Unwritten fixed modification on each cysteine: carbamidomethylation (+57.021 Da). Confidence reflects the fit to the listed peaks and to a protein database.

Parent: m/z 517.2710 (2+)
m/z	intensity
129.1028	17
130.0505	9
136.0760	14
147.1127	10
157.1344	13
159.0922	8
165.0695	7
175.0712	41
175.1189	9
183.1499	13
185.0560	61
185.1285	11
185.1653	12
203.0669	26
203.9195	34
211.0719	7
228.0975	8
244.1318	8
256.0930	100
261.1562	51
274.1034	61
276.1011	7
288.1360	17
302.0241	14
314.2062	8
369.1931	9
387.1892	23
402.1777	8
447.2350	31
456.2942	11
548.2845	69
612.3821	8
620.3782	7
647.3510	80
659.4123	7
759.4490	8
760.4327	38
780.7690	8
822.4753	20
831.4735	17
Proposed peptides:
  DSALVTWNK	0.99
Modifications: none; Calculated mass: 1032.5240 Da; Precursor error: +3.3 ppm; Explained intensity: 77%; Protein: Titin (TTN, Q8WZ42); Location: 17953-17961; Protein's organism: Homo sapiens; Stretches of unproven order: D1-S2
Fragment ions:
147.1127 → y1
261.1562 → y2
447.2350 → y3
548.2845 → y4
647.3510 → y5
760.4327 → y6
831.4735 → y7
203.0669 → b2
274.1034 → b3
387.1892 → b4
129.1028 → y1-H2O
244.1318 → y2-NH3
185.0560 → b2-H2O
256.0930 → b3-H2O
175.0712 → a2
157.1344 → AL-CO internal
185.1285 → AL internal
288.1360 → TW internal
314.2062 → LVT internal
402.1777 → TWN internal
159.0922 → Imm-W

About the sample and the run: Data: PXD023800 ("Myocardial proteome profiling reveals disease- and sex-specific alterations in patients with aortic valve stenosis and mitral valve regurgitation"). The analysed material came from Homo sapiens. Sample conditions: run type: pooled QC; method: Q Exactive HF-X, label-free data-dependent acquisition, unfractionated. Protease for the digest: trypsin. Fragmentation type: HCD.